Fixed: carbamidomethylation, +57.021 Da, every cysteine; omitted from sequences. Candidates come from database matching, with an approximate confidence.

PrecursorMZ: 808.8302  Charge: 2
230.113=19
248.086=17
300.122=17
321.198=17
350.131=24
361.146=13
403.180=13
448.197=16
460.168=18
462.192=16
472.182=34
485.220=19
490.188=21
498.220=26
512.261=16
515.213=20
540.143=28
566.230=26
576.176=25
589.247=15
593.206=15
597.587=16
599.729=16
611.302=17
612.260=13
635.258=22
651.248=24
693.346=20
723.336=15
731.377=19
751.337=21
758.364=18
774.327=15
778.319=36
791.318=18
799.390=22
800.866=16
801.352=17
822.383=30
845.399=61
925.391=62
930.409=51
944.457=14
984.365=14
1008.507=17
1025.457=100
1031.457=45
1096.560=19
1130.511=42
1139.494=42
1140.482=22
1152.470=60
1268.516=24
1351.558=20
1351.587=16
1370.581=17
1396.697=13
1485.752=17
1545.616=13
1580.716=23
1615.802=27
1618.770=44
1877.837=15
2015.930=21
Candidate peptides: {"SFDYHQFVDETND": 0.99}
Formula: C71H93N17O27; Calculated monoisotopic mass: 1615.6427 Da; Share of listed intensity explained: 18%; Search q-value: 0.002; Measured neutral mass: 1615.646 Da; Order not fixed by the main ion series: S1-D3, Y4-Q6, N12-D13
Ion assignments:
248.086	y2+
350.131	b3+
460.168	y4-H2O+
576.176	y5-NH3+
593.206	y5+
778.319	b6+
925.391	b7+
1139.494	b9+
1268.516	b10+
1351.558	b11-H2O+

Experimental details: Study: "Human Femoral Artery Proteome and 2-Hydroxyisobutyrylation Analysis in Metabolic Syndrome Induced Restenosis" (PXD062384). Taxon: Homo sapiens. enzyme=trypsin. The mass spectrometer used for acquisition was timsTOF Pro. The software merged each recognised isotope cluster into one peak at charge 1.